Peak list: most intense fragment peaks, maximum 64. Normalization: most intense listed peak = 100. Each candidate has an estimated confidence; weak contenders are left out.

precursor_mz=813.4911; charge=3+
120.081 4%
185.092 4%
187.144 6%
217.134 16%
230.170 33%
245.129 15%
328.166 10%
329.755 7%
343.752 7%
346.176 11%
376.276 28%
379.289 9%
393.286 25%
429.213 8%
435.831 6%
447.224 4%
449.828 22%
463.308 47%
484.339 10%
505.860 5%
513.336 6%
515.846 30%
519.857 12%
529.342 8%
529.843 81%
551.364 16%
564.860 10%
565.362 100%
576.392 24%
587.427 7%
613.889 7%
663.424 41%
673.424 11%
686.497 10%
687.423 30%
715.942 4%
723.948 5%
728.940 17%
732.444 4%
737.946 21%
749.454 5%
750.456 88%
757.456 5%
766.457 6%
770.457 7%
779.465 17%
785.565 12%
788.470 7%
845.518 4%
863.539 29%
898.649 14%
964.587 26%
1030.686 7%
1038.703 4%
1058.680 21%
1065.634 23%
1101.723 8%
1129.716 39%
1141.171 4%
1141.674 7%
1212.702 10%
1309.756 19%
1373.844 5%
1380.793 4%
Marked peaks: 376.276: y1 +K(tmt); 463.308: y2 +S; 576.392: y3 +L; 663.424: y4 +S; 750.456: y5 +S; 863.539: y6 +L; 964.587: y7 +T; 1065.634: y8 +T; 1212.702: y9 +F; 1309.756: y10 +P; 1380.793: y11 +A; 587.427: b1 +(tmt)-K(tmt); 686.497: b2 +V; 343.752: b2++; 785.565: b3 +V; 393.286: b3++; 898.649: b4 +L; 449.828: b4++; 1058.680: b5 +C(cam); 529.843: b5++; 1129.716: b6 +A; 565.362: b6++; 613.889: b7++ +P; 1373.844: b8 +F; 687.423: b8++; 737.946: b9++ +T; 788.470: b10++ +T; 732.444: y5-H2O; 728.940: b9-H2O++; 779.465: b10-H2O++; 1030.686: a5; 1101.723: a6; 217.134: internal-PF-CO; 245.129: internal-PF; 328.166: internal-PFT-H2O; 346.176: internal-PFT; 447.224: internal-PFTT; 120.081: F immonium; 230.170: whole tag
Assignment: (tmt)-K(tmt)VVLC(cam)APFTTLSSLSK(tmt)
Certainty: almost certain
Calculated mass: 2437.4587 Da | Bond coverage: 15 of 15 | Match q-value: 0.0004 | Measured neutral mass: 2437.451 Da

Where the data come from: Derived from Synechococcus elongatus PCC 7942 = FACHB-805. Conditions of this sample: strain: PCC 7942; time: dusk; extract: soluble supernatant fraction. The digest was prepared with trypsin. Recorded with HCD fragmentation (instrument: Orbitrap Fusion Lumos).